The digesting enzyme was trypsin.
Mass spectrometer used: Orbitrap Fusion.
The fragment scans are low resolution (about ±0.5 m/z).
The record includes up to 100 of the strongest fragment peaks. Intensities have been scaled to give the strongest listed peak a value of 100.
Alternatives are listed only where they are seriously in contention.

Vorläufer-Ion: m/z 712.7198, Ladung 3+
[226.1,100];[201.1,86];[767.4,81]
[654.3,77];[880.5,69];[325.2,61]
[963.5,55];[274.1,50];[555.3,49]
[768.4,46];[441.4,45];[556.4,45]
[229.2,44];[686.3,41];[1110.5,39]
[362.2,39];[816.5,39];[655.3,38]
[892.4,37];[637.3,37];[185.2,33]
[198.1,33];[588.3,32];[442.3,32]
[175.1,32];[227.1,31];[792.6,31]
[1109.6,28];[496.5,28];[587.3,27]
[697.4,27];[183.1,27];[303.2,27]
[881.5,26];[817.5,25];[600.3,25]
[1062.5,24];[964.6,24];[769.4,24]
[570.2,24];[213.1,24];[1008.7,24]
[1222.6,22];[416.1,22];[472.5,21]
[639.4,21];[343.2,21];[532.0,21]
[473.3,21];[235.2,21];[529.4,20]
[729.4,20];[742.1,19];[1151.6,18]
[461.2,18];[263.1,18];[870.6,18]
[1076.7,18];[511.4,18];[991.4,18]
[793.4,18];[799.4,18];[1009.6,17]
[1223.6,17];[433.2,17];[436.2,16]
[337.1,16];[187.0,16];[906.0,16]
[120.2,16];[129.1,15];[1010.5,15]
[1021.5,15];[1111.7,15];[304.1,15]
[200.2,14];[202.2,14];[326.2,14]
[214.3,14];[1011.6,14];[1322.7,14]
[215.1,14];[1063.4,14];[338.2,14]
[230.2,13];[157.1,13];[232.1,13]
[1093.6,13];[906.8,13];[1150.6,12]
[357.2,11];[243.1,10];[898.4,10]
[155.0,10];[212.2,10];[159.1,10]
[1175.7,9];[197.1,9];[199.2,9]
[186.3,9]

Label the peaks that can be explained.
y_1 175.1; y_2 304.1; y_4 555.3; y_5 654.3; y_6 767.4; y_7 880.5; y_8 1008.7; y_9 1109.6; y_10 1222.6; y_13++ 792.6; y_15++ 906.0; b_2 229.2; b_13++ 742.1; y_1-H2O 157.1; a_2 201.1; y_11+++ or y_3 441.4; Imm-F 120.2; y_5 13C 655.3; y_6 13C 768.4; y_7 13C 881.5; y_10 13C 1223.6

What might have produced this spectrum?
VEPQVFDVLTQLIVNHER
Probability correct: 0.99
Runners-up: none

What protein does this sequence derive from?
Alpha/beta hydrolase fold protein (MSMEI_3765, I7FNE2), residues 44 to 61 (not unique: other genes encoding it, 1).

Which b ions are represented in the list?
b2 and b13.

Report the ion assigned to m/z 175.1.
mz=175.1; ion=y_1; description=the last residue (R), charge 1+